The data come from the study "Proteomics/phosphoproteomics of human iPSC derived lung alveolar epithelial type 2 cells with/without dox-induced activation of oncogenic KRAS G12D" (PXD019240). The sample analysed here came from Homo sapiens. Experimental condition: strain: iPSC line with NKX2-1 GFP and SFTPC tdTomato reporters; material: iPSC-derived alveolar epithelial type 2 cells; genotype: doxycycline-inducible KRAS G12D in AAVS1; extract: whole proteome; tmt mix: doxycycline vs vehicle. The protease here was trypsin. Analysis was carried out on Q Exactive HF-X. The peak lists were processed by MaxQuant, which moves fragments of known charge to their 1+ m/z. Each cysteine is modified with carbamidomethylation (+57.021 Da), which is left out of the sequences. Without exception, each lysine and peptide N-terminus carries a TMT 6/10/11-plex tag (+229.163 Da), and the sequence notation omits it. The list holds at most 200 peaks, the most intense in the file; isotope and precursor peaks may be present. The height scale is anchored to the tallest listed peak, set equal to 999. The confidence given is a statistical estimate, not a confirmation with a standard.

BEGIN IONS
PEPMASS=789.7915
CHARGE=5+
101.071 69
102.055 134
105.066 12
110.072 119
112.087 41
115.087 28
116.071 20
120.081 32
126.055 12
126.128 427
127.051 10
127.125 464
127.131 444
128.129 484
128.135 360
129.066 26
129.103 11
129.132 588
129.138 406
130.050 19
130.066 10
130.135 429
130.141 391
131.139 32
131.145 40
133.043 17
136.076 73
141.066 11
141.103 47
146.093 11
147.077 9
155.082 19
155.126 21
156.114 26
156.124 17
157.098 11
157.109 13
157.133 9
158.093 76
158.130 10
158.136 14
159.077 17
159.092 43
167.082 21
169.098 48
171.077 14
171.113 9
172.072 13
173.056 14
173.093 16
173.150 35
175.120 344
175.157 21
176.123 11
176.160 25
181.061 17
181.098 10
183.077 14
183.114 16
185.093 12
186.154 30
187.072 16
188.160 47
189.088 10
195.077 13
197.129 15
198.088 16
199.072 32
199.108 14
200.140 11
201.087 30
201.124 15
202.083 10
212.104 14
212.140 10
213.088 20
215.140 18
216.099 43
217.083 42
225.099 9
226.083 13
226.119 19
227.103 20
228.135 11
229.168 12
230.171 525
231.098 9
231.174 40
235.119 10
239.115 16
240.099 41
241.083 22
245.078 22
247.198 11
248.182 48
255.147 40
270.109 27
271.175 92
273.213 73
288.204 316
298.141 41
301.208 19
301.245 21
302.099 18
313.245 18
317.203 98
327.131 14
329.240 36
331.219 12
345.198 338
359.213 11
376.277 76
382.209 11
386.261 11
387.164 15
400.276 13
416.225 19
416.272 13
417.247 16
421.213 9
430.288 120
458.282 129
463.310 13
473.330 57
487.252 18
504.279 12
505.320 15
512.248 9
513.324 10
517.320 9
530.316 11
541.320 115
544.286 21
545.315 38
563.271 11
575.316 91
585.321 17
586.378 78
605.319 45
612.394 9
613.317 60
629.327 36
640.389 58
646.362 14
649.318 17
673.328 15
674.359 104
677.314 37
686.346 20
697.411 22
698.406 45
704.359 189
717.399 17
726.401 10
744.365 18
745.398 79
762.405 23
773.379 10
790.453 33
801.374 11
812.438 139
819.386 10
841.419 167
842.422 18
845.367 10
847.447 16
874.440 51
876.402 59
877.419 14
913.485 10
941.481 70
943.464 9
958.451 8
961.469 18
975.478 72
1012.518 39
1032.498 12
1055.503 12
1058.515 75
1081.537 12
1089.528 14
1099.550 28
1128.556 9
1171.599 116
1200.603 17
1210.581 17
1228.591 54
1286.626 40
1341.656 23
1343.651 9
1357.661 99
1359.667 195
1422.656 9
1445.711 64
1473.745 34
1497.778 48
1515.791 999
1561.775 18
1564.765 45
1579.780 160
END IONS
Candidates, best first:
1. VSEEAESQQQWDTSKGEQVSQNGLPAEQGSPR	highly likely
PTMs: only the fixed ones
Theoretical neutral mass: 3943.9190 Da
Precursor error: +0.5 ppm
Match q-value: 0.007
Observed mass: 3943.921 Da
Interpreted peaks: 101.071 Q immonium | 102.055 E immonium | 112.087 R-NH3 immonium | 126.128 reporter ion | 127.125 reporter ion | 127.131 reporter ion | 128.129 reporter ion | 128.135 reporter ion | 129.132 reporter ion | 129.138 reporter ion | 130.135 reporter ion | 130.141 reporter ion | 131.139 reporter ion | 131.145 reporter ion | 157.109 y1-H2O | 158.093 y1-NH3 | 159.092 W immonium | 175.120 y1 | 176.123 y1 iso1 | 230.171 intact tag | 231.174 intact tag iso1 | 255.147 y2-NH3 | 301.245 a1 | 329.240 b1 | 416.225 y4 | 416.272 b2 | 421.213 y8++ | 517.320 a3 | 544.286 y5 | 545.315 b3 | 646.362 a4 | 673.328 y6 | 674.359 b4 | 717.399 a5 | 744.365 y7 | 745.398 b5 | 841.419 y8 | 842.422 y8 iso1 | 874.440 b6 | 943.464 b7-H2O | 961.469 b7 | 1089.528 b8